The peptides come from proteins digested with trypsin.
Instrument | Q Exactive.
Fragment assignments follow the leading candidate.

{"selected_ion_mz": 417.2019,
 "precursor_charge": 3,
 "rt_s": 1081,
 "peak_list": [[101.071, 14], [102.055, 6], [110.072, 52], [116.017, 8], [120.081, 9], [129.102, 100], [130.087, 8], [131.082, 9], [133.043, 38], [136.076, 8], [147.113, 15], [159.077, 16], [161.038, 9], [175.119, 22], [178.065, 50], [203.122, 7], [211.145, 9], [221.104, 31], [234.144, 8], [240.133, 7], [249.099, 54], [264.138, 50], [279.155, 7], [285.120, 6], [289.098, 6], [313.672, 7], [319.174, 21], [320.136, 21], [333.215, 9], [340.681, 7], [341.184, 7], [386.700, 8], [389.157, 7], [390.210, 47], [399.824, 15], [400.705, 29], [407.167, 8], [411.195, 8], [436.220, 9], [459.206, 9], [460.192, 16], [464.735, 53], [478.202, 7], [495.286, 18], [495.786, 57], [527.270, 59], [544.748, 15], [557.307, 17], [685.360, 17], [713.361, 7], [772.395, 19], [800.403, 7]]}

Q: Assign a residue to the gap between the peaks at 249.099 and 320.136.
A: They sit 71.037 apart, and that matches alanine (A) (residue mass 71.037).

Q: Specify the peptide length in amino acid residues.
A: 13 residues long.

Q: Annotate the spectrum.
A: y1-H2O = 129.10, b2 = 249.10, imm(H) = 110.07, a2 = 221.10, b3 = 320.14, y8 = 772.40, y7 = 685.36, y5 = 557.31, b5-H2O = 460.19, y1 = 147.11, imm(Q) = 101.07, y3 = 333.22, y2 = 234.14, parent-H2O^3 = 411.20, b4 = 407.17, y1-NH3 = 130.09, y8^2 = 386.70, b5 = 478.20, b4-H2O = 389.16, y5^2 = 279.16

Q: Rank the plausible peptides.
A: [-17.0265]-QHASASGASHVSK - confident

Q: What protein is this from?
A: non-specific serine/threonine protein kinase (TGVEG_289050, V4Z0D1), residues 696 to 708 (shared; other genes: 1).

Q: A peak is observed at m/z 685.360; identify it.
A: That's y7 at m/z 685.360, in other words the last 7 residues (GASHVSK), charge 1+.